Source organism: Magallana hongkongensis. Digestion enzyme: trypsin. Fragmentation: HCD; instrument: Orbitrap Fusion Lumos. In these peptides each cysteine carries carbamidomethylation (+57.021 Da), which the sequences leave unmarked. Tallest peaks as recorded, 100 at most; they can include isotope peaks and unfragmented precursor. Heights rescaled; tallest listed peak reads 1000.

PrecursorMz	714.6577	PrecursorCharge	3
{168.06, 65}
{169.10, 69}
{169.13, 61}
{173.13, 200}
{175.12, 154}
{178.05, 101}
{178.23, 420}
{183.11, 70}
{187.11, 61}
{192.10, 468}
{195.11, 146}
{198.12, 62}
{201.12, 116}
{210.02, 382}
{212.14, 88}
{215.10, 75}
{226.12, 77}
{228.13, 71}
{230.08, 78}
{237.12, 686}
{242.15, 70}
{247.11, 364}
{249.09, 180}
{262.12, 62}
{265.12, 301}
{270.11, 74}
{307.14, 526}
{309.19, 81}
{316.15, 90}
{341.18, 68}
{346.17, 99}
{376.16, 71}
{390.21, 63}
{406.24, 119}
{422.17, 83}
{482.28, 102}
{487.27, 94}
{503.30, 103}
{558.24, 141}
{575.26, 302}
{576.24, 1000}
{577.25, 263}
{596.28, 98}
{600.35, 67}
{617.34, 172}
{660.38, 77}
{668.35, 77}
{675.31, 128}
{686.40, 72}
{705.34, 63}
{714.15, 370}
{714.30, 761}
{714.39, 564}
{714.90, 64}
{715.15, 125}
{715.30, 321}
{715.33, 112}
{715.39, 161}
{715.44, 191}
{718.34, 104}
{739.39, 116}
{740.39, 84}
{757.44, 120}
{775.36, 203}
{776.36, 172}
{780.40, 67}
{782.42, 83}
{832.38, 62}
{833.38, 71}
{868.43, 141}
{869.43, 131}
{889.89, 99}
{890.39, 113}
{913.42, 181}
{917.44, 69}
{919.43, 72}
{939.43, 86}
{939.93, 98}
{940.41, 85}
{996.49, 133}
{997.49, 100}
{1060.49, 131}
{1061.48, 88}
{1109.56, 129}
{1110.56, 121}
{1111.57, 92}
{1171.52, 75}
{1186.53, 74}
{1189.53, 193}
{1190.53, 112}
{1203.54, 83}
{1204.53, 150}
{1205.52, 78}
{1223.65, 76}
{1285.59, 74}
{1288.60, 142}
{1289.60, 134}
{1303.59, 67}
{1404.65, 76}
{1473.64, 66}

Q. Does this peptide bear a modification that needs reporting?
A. Yes, as follows: deamidation on N16.

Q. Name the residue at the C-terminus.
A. Lysine (K)

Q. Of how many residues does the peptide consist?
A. Its length is 18 residues.

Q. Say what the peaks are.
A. 237.12 [a2], 247.11 [b2-H2O], 265.12 [b2], 270.11 [internal PGN[+0.9840]], 307.14 [y2], 316.15 [internal TVD], 346.17 [b3-H2O], 376.16 [internal NNF], 422.17 [y3], 576.24 [y5], 577.25 [y5 M+1], 675.31 [y6], 718.34 [y12++], 775.36 [y13++], 889.89 [y15++], 890.39 [y15++ M+1], 913.42 [y8], 939.43 [y16++], 939.93 [y16++ M+1], 1060.49 [y9], 1061.48 [y9 M+1], 1171.52 [y10-H2O], 1189.53 [y10], 1190.53 [y10 M+1], 1288.60 [y11], 1289.60 [y11 M+1]

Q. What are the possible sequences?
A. YTVDNNFVEFHTVPGN[+0.9840]CK
Confidence: very strong
Could also be: none found

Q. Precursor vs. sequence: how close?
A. Calculated m/z: 714.6581; error: -0.5 ppm.

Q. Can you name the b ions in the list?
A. b2.

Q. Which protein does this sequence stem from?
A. Uncharacterized protein (A0A8W8L3U2, Magallana gigas), residues 391 to 408; it is shared, with other genes numbering 1.